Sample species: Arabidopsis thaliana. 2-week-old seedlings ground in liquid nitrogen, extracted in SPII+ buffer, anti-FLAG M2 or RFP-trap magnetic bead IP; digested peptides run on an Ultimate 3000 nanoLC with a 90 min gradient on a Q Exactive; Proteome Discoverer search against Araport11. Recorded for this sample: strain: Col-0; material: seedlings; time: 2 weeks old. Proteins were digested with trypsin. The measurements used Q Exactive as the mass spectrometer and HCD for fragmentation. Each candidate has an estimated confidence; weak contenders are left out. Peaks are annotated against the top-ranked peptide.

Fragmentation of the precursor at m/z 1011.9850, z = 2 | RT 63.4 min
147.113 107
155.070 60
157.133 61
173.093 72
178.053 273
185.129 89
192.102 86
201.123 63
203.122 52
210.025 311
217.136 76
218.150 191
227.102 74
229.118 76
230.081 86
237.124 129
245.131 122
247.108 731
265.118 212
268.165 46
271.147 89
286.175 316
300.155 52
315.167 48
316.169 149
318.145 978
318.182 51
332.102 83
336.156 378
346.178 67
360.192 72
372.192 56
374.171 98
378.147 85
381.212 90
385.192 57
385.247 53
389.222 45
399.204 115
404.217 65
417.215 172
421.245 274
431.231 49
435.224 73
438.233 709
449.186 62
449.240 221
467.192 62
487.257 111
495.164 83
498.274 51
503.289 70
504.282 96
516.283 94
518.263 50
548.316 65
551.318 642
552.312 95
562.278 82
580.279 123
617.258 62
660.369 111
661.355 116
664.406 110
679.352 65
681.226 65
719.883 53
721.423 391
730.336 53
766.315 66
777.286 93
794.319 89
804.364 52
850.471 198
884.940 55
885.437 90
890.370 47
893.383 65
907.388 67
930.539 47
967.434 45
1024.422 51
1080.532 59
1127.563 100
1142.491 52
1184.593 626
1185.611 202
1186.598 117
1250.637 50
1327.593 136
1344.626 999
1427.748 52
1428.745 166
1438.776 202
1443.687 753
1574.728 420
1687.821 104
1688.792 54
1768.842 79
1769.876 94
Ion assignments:
- y(12), 1344.626
- b(3)-H2O, 318.145
- y(13), 1443.687
- b(2)-H2O, 247.108
- y(4), 438.233
- y(5), 551.318
- y(11), 1184.593
- y(14), 1574.728
- y(7), 721.423
- b(3), 336.156
- internal TAL, 286.175
- a(4), 421.245
- b(4), 449.240
- b(2), 265.118
- y(8), 850.471
- y(2), 218.150
- internal TALM, 417.215
- internal ALM, 316.169
- y(12)-NH3, 1327.593
- a(2), 237.124
- b(5), 580.279
- internal LM, 245.131
- y(6), 664.406
- y(1), 147.113
- y(15), 1687.821
- y(10), 1127.563
- y(3), 381.212
- internal AL, 185.129
- internal C(cam)GN, 332.102
- internal C(cam)GNY, 495.164
- internal LM-CO, 217.136
- internal TA, 173.093
- b(6), 679.352
- y(2)-NH3, 201.123
- internal AL-CO, 157.133
- internal EGI, 300.155
- b(4)-H2O, 431.231
- internal TAL-H2O, 268.165
Peptide: YTALMVC(cam)GNYEGIIGYAK (confident)
Modifications: carbamidomethylation on C7
Theoretical neutral mass: 2021.9591 Da
Mass error: -1.8 ppm
Intensity explained: 66%
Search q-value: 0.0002
Observed mass: 2021.955 Da
Order not shown by the fragments: Y1-T2, N9-Y10